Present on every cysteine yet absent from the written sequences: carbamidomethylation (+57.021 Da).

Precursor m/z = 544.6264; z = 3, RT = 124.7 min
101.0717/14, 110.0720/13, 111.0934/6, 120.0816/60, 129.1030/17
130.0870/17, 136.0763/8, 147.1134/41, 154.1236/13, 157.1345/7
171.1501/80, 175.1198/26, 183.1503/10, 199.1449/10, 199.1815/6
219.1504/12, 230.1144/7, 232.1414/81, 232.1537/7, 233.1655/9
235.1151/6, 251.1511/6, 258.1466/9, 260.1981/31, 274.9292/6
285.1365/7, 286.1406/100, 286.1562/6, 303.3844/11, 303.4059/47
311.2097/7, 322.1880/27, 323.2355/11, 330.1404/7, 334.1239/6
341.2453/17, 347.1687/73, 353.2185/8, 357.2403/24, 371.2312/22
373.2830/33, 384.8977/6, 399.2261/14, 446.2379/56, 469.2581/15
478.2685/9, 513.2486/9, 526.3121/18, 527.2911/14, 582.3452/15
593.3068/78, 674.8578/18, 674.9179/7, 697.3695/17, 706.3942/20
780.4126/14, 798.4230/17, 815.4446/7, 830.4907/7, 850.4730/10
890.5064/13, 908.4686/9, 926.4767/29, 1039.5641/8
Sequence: ALHFLDTQIFVDGR
Match confidence: 0.99
Chemical formula: C75H114N20O21
Theoretical neutral mass: 1630.8467 Da
Observed mass: 1630.857 Da
Assigned peaks:
mz,ion
101.0717,Q immonium
110.0720,H immonium
120.0816,F immonium
157.1345,a2
175.1198,y1
230.1144,TQ internal
232.1414,y2
251.1511,LH internal
285.1365,HF internal
322.1880,b3
330.1404,y3-17
347.1687,y3
446.2379,y4
469.2581,b4
513.2486,HFLD internal
582.3452,b5
593.3068,y5
697.3695,b6
706.3942,y6
780.4126,b7-18
798.4230,b7
908.4686,b8-18
926.4767,b8
1039.5641,b9

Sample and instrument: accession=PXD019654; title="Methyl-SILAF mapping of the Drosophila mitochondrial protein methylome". The sample was prepared from Drosophila melanogaster. Digest: trypsin. Fragmentation was carried out by HCD.